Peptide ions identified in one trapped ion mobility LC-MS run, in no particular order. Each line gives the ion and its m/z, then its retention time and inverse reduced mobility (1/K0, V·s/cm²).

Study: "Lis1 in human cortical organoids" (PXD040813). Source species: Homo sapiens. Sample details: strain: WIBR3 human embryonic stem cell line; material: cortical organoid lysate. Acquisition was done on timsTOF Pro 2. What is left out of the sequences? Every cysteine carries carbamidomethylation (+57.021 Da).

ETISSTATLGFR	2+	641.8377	43.4	0.910
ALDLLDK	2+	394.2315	37.1	0.724
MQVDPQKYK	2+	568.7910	14.6	0.877
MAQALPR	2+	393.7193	13.3	0.735
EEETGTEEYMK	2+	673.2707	17.9	0.892
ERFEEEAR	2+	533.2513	7.2	0.832
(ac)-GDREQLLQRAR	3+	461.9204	20.1	0.739
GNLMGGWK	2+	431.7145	31.4	0.747
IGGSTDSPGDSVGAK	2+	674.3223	14.6	0.905
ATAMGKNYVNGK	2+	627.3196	8.0	0.920
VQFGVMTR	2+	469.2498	33.0	0.772
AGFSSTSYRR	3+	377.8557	9.1	0.663
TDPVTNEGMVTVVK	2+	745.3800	42.0	0.951
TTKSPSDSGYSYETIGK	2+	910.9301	23.2	1.034
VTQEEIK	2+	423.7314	6.7	0.756